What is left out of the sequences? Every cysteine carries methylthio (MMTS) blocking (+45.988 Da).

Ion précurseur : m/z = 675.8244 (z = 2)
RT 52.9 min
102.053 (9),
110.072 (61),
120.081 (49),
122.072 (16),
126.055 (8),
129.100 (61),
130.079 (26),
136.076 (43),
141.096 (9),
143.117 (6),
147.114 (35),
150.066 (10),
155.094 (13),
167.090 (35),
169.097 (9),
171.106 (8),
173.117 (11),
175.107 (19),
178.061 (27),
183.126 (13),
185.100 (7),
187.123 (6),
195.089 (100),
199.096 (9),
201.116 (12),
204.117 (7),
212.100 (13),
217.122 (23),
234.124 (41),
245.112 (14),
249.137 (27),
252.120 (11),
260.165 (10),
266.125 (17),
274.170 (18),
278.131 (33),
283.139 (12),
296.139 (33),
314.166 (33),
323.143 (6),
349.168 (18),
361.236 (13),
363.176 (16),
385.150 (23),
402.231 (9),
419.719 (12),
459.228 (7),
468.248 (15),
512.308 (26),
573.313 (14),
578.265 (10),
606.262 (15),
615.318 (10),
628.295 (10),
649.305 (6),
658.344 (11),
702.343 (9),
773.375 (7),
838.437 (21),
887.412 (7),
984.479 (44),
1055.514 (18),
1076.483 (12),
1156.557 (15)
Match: GHTAPNASFSFSK
Confidence in the match: 99%
Molecular formula: C60H87N17O19
Monoisotopic mass: 1349.6364 Da
Intensity explained: 41%
Bond coverage: 9 of 12
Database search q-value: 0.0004
Precursor neutral mass: 1349.634 Da
Stretches of unproven order: G1-H2, S10-S12
Identified fragments:
110.07,imm. H
120.08,imm. F
147.11,y1
167.09,a2
195.09,b2
217.12,y2-NH3
283.14,int APN
296.14,b3
349.17,b4-H2O
468.25,y4
578.27,b6
615.32,y5
649.31,b7
702.34,y6
773.38,y7
887.41,y8
984.48,y9
1055.51,y10
1156.56,y11

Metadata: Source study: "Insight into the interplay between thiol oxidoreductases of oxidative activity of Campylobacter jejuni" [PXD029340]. Sample origin: Campylobacter jejuni subsp. jejuni 81116. The sample: strain: 81116; genome: CP000814; material: cells; extract: periplasmic proteins (osmotic shock, TCA precipitation); medium: BHI with 5% fetal bovine serum; time: 16-18 h; setting: microaerobic, 37 °C. The peptides result from digestion with trypsin. These spectra were measured on Q Exactive.